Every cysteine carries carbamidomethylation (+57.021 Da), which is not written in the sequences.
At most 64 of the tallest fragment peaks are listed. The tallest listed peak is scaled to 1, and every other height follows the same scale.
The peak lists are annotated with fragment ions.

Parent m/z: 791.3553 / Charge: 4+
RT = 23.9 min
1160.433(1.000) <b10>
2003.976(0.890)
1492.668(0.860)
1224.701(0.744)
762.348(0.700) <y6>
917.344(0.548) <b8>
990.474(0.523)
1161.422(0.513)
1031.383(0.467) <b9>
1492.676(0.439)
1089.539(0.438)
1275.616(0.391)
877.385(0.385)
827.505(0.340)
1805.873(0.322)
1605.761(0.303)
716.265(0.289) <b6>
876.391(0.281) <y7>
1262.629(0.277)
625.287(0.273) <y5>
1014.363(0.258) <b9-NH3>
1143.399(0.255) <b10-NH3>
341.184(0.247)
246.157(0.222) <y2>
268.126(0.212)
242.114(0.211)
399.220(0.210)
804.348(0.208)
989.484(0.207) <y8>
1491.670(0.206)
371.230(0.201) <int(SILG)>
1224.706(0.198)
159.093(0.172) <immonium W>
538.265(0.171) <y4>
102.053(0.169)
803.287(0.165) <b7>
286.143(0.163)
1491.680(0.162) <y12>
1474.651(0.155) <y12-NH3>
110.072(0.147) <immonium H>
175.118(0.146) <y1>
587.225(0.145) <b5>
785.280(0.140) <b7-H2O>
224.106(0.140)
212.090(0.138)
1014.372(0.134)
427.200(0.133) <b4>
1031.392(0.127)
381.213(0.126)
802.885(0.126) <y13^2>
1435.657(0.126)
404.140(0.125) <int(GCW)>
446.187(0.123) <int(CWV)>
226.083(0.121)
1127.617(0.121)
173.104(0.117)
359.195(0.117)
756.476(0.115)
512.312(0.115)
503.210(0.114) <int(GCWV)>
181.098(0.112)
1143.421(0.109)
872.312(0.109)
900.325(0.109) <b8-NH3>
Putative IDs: {"STHTCESNNEPTSILGCWVINHSYEAR": "firm"}
PTMs: only the fixed ones | Formula: C132H200N40O47S2 | Theoretical neutral mass: 3161.3931 Da | Precursor mass error: -0.3 ppm | Bonds covered: 16 of 26 | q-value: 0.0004 | Precursor neutral mass: 3161.392 Da | Order not shown by the fragments: S1-T4, P11-I14, G16-V19, Y24-E25
Apparently also in the isolation window: ATSVPNSVAGALAGVIR (2+), giving b4 at 359.195, y8 at 756.476, y9 at 827.505, y13 at 1224.706

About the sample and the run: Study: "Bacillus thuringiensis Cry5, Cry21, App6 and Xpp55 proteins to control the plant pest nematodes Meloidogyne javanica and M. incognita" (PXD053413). Organism(s): Bacillus thuringiensis. Enzymatic digestion was performed using trypsin. The peptides were measured on TripleTOF 6600.